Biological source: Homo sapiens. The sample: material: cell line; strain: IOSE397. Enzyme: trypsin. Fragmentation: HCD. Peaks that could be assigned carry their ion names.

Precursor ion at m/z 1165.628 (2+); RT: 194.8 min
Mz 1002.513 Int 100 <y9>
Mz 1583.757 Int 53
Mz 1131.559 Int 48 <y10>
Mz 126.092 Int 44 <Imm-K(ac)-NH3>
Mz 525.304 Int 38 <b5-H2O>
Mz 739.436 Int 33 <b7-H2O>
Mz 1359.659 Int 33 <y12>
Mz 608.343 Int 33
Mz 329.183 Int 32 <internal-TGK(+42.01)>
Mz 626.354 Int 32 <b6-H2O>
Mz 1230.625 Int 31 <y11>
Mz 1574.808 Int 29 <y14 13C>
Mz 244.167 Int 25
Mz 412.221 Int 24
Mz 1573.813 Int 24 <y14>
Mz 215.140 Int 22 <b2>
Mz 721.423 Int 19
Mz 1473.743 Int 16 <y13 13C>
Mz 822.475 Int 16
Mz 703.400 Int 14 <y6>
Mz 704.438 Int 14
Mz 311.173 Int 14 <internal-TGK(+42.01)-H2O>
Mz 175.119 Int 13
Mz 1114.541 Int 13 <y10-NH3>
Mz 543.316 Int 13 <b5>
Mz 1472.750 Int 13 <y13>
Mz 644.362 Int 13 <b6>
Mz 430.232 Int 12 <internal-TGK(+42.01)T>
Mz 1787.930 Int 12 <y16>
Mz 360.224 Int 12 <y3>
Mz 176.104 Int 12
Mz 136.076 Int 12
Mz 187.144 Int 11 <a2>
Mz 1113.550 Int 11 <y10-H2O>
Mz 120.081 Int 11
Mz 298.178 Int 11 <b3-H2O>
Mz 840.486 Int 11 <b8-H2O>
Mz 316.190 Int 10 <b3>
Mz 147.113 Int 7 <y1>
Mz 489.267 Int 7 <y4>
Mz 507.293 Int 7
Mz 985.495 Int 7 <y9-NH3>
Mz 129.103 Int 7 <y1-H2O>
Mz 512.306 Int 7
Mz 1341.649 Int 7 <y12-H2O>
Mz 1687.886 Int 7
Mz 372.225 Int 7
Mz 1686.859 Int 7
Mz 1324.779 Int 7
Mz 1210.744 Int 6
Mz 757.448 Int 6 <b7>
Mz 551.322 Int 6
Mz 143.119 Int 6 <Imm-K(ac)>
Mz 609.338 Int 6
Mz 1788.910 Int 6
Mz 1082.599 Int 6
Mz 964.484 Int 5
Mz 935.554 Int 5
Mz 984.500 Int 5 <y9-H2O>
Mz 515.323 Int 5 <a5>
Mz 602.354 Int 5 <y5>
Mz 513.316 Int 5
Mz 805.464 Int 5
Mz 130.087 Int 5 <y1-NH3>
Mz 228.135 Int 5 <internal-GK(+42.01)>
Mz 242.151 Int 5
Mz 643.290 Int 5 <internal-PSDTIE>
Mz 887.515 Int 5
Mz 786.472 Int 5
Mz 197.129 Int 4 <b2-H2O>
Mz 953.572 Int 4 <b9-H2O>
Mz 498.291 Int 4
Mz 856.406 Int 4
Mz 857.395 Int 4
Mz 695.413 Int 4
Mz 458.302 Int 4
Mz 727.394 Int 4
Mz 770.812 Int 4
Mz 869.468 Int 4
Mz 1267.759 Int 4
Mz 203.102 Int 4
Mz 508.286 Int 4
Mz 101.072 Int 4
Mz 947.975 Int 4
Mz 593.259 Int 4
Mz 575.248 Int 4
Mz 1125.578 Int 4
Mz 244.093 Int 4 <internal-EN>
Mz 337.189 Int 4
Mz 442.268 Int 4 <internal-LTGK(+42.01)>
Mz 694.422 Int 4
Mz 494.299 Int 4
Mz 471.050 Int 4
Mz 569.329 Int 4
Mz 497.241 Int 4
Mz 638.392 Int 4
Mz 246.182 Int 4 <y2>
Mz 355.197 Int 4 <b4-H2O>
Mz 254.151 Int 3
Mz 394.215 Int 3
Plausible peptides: {"TLTGK(+42.01)TITLEVEPSDTIENVK": 0.99}
Modified residues: acetylation on K5 | Theoretical neutral mass: 2329.2264 Da | Share of listed intensity explained: 63%